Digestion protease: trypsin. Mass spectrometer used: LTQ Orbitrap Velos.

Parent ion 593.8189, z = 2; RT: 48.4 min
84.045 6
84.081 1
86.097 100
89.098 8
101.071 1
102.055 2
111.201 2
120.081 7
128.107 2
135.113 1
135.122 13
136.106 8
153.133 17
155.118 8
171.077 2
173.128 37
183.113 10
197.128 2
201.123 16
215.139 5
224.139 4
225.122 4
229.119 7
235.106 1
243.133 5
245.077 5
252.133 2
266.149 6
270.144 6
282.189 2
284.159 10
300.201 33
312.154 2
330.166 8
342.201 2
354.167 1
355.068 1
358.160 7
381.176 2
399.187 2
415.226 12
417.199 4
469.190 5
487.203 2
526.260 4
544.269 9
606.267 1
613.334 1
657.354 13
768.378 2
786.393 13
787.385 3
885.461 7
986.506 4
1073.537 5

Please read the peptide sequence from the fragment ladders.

Precursor: m/z 593.8189; charge: 2+; neutral mass: 1185.623 Da.

y ions read from the C-terminal end; the starting point is water plus a proton (19.018):
y1 153.133: +134.115 = K(+6.02)
y2 300.201: +147.068 = F
y3 415.226: +115.025 = D
y4 544.269: +129.043 = E
y5 657.354: +113.085 = L/I
y6 786.393: +129.039 = E
y7 885.461: +99.068 = V
y8 986.506: +101.045 = T
y9 1073.537: +87.031 = S
Beyond the last y ion, up to the whole peptide (MH+): 113.09 = L/I

Result: ISTVELEDFK[+6.0201], 1185.622 Da (calculated). Caveat: nothing in these steps tells L from I.

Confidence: near certain, 99%
Fragment annotation: y1 +K[+6.0201] 153.133 | y2 +F 300.201 | y3 +D 415.226 | y4 +E 544.269 | y5 +L 657.354 | y6 +E 786.393 | y7 +V 885.461 | y8 +T 986.506 | y9 +S 1073.537 | b2 +IS 201.123 | y1-H2O 135.122 | y1-NH3 136.106 | y2-H2O 282.189 | y4-H2O 526.260 | y6-H2O 768.378 | b2-H2O 183.113 | b3-H2O 284.159 | a2 173.128 | int. EL-CO 215.139 | int. EL-H2O 225.122 | int. VE 229.119 | int. EL 243.133 | int. ED 245.077 | int. TVE-H2O 312.154 | int. TVE 330.166 | int. VEL 342.201 | int. LED 358.160 | int. STVE 417.199 | int. ELED 487.203 | immonium E-H2O 84.045 | immonium L/I 86.097 | immonium E 102.055 | immonium F 120.081